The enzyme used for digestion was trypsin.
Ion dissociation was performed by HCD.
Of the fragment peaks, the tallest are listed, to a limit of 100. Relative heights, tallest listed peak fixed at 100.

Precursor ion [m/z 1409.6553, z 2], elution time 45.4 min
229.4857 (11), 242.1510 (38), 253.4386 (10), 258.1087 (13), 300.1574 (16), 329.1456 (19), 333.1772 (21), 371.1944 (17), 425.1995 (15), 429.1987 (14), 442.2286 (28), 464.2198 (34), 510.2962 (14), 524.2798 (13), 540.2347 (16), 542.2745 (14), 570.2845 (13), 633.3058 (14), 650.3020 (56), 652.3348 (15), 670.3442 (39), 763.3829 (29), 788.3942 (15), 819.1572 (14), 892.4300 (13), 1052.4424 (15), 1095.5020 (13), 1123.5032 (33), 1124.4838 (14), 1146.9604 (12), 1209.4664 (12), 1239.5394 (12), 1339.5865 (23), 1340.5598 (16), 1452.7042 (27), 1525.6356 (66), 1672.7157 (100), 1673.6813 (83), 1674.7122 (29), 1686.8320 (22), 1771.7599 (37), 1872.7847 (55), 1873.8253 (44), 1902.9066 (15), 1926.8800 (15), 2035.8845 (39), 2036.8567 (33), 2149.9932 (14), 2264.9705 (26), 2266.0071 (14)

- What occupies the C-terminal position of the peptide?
  That is lysine (K).

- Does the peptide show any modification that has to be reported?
  Yes. What should be reported: carbamidomethylation on C17.

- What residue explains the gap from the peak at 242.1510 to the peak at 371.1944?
  The peaks are 129.0434 apart, matching glutamate (E) with residue mass 129.0426.

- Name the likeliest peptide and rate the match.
  LQEALDLYTVFGETDAC[+57.0215]ELWMGEK
Est. probability: 99%
Other possibilities: none

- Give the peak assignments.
  b2 242.1510, int QE 258.1087, int ALD 300.1574, int QEA 329.1456, y3 333.1772, b3 371.1944, b4-NH3 425.1995, int EALD 429.1987, b4 442.2286, y4 464.2198, y5 650.3020, b6-H2O 652.3348, b6 670.3442, y6 763.3829, y7 892.4300, y8 1052.4424, y9 1123.5032, y11 1339.5865, y13 1525.6356, y14 1672.7157, y15 1771.7599, y16 1872.7847, b17 1926.8800, y17 2035.8845